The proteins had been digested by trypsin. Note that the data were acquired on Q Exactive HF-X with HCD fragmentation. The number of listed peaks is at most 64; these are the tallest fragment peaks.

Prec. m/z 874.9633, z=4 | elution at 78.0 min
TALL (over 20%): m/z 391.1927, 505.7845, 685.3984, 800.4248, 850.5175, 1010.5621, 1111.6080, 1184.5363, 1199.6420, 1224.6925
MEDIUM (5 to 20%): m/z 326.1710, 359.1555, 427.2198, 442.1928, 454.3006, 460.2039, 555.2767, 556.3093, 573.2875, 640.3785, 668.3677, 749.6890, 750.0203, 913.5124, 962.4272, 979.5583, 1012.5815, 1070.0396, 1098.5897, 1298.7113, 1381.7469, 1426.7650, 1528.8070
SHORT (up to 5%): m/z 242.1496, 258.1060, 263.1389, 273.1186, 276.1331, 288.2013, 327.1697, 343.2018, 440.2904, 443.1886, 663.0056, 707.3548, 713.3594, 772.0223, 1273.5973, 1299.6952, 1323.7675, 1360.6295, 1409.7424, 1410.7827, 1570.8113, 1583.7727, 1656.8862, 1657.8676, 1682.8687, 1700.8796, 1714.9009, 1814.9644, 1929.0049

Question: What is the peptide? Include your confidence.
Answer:
  TQETILQQRPSVFQGTNGTSVITPLDPTAQLR - 0.99

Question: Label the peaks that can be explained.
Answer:
m/z 1010.5621: y9
m/z 685.3984: y6
m/z 1111.6080: y10
m/z 800.4248: y7
m/z 1224.6925: y11
m/z 505.7845: y9(2+)
m/z 326.1710: internal-PLD
m/z 1098.5897: b9
m/z 555.2767: b5-18
m/z 556.3093: y10(2+)
m/z 913.5124: y8
m/z 359.1555: b3
m/z 460.2039: b4
m/z 442.1928: b4-18
m/z 1381.7469: b12
m/z 573.2875: b5
m/z 668.3677: b6-18
m/z 427.2198: internal-TPLD
m/z 1528.8070: b13
m/z 242.1496: internal-LQ
m/z 343.2018: y6(2+)
m/z 1410.7827: y13
m/z 1323.7675: y12
m/z 288.2013: y2
m/z 258.1060: internal-QE
m/z 273.1186: internal-GTN
m/z 276.1331: internal-FQ